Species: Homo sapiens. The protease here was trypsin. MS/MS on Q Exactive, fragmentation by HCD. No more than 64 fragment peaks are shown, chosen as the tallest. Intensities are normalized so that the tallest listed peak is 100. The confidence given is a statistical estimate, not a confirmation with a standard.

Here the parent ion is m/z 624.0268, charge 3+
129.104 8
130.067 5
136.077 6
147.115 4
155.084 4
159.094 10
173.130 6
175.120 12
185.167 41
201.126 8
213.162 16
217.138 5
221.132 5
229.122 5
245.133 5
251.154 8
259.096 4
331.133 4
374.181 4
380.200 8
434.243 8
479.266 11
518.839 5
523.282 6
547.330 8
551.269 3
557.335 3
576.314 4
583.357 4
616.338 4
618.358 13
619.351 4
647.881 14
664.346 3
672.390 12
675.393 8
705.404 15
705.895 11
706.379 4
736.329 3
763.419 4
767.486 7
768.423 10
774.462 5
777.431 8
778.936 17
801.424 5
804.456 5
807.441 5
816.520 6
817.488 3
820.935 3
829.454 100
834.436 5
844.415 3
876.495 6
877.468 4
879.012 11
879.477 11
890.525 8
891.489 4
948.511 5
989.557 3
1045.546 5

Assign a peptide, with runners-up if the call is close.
{"LVTFDEELRPLPVSVR": 0.99}

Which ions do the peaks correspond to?
mz,ion
829.45,y14^2+
185.17,a2
778.94,y13^2+
213.16,b2
705.40,y12^2+
647.88,y11^2+
618.36,p-NH3^3+
175.12,y1
705.90,b12^2+
201.13,int. VT
767.49,y7
173.13,int. VT-CO
518.84,y9^2+
259.10,int. EE
576.31,b5
583.36,y10^2+
557.34,y5
820.94,y14-NH3^2+

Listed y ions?
y1, y5, y7, y9, y10, y11, y12, y13 and y14.

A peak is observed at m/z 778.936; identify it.
The peak at m/z 778.936 is y13^2+: the last 13 residues (FDEELRPLPVSVR), charge 2+.